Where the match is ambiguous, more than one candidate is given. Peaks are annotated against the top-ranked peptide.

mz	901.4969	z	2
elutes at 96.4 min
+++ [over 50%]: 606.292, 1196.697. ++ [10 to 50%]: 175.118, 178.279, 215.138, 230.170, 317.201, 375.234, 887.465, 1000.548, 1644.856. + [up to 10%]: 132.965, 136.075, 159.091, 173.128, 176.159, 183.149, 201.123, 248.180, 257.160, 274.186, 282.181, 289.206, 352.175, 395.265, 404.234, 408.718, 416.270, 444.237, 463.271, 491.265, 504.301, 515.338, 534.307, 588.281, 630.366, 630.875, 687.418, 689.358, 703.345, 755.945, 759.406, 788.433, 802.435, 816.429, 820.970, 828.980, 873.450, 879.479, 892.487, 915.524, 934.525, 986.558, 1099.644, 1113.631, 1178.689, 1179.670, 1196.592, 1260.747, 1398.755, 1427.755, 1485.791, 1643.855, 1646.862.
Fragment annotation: 175.118 -> y1; 274.186 -> y2; 375.234 -> y3; 689.358 -> y6; 802.435 -> y7; 915.524 -> y8; 986.558 -> y9; 1099.644 -> y10; 1196.697 -> y11; 1398.755 -> y13; 1485.791 -> y14; 317.201 -> b1; 404.234 -> b2; 491.265 -> b3; 606.292 -> b4; 703.345 -> b5; 816.429 -> b6; 887.465 -> b7; 1000.548 -> b8; 1113.631 -> b9; 1427.755 -> b12; 257.160 -> y2-17; 1178.689 -> y11-18; 1179.670 -> y11-17; 588.281 -> b4-18; 289.206 -> a1; 463.271 -> a3; 788.433 -> a6; 892.487 -> p-18^2+; 173.128 -> internal TV-28; 201.123 -> internal TV; 282.181 -> internal PLA; 395.265 -> internal PLAL; 230.170 -> cleaved tag
Proposed peptides:
- (tmt)-SSSDPLALLQADTVR [very strong]
Molecular formula: C74[13C]4H133N20[15N]O27
Precursor error: +0.5 ppm
Explained intensity: 68%
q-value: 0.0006
Protein: Sulfhydryl oxidase (QSOX1, A0A8C0PUZ8)
Position in protein: 35-49
Observed mass: 1800.979 Da
Termini: one end was not made by the enzyme
Stretches of unproven order: Q10-D12

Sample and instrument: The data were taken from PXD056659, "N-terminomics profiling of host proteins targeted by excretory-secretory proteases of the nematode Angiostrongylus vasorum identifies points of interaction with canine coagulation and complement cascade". Species listed for the study: Canis lupus familiaris and Angiostrongylus vasorum. Recorded for this sample: material: serum; health: healthy; tmt channels: Angiostrongylus vasorum ESP-treated and PBS control, 5 dogs each; extract: post-polymer N-terminal peptides (TAILS). Digest: trypsin. MS/MS on Orbitrap Fusion Lumos, fragmentation by HCD.